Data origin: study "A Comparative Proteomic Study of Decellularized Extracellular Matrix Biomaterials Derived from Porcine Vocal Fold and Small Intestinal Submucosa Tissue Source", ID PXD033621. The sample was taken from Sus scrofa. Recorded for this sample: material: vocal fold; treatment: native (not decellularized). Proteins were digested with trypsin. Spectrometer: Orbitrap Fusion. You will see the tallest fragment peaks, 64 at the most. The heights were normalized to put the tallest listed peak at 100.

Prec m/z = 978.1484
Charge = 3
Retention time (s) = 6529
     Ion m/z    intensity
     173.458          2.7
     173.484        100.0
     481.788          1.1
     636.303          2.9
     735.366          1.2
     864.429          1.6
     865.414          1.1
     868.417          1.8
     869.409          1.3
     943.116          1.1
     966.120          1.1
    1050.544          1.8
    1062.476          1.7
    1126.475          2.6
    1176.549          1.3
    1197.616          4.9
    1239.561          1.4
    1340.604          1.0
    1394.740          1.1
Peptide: KLDSLTTSFGFPVGAATLM[Oxidation]DEVGM[Oxidation]DVAK
Match confidence: high, 90%
Calculated mass: 2931.4246 Da; Precursor mass error: -0.4 ppm; Explained intensity: 15%; Bonds covered: 7 of 27
Explained peaks: 636.303 (y6) | 735.366 (y7) | 868.417 (y17^2) | 1050.544 (b10) | 1062.476 (y10-CH4SO) | 1126.475 (y10) | 1197.616 (b11) | 1239.561 (y11) | 1340.604 (y12)